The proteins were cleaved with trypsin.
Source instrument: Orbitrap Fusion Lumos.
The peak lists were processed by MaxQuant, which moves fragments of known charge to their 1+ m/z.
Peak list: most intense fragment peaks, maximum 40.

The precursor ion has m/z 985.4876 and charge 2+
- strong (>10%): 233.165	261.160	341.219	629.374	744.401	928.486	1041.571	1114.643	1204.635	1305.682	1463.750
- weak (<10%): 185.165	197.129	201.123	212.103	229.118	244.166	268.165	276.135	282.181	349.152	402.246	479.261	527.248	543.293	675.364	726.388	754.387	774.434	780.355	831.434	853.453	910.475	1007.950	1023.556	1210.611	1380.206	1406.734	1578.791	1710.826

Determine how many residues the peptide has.
It contains 18 residues.

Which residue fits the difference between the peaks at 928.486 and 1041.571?
Gap: 113.085 | Match: leucine or isoleucine (L/I) | Residue mass: 113.084

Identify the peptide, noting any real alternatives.
FLMDGTTYLPSN[Deamidated]GGIVQR (firm)

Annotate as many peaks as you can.
928.49,y(9)+
629.37,y(6)+
1041.57,y(10)+
341.22,IVQ internal
1204.64,y(11)+
1305.68,y(12)+
744.40,y(7)+
261.16,b(2)+
233.17,a(2)+
1463.75,y(14)+
1578.79,y(15)+
910.48,y(9)-H2O+
831.43,y(8)+
1406.73,y(13)+
527.25,PSN[Deamidated]GGI internal
1023.56,y(10)-H2O+
402.25,y(3)+

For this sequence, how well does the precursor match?
The calculated m/z equals 985.4880; accordingly, the error equals -0.4 ppm.